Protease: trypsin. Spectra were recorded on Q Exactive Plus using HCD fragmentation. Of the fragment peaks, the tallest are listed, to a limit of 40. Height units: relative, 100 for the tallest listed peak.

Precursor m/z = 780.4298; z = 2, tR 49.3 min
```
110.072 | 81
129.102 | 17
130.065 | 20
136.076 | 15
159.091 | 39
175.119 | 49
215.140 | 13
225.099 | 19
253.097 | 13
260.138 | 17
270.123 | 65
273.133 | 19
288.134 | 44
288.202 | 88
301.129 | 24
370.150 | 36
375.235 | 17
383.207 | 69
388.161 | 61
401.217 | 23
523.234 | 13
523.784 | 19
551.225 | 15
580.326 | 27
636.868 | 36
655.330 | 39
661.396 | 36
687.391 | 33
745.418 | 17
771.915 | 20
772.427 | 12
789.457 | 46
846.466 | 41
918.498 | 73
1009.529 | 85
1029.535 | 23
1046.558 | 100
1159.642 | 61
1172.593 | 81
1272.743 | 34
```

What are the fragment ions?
{"175.119": "y1 +R", "375.235": "y3 +TV", "661.396": "y6 +GTK", "789.457": "y7 +Q", "918.498": "y8 +E", "1046.558": "y9 +Q", "523.784": "y9++", "1159.642": "y10 +L", "580.326": "y10++", "636.868": "y11++ +L", "687.391": "y12++ +T", "288.134": "b2 +WT", "401.217": "b3 +L", "772.427": "y7-NH3", "1029.535": "y9-NH3", "270.123": "b2-H2O", "383.207": "b3-H2O", "260.138": "a2", "771.915": "parent-NH3++", "215.140": "internal TL", "159.091": "imm(W)"}

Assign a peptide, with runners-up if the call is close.
WTLLQEQGTKTVR
Match probability: 0.99
Runners-up: none

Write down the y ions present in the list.
y1, y3, y6, y7, y8, y9, y10, y11 and y12.

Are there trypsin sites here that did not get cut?
n = 1; after K10.

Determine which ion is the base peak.
Assignment for m/z 1046.558: y9, i.e. the last 9 residues (QEQGTKTVR), charge 1+.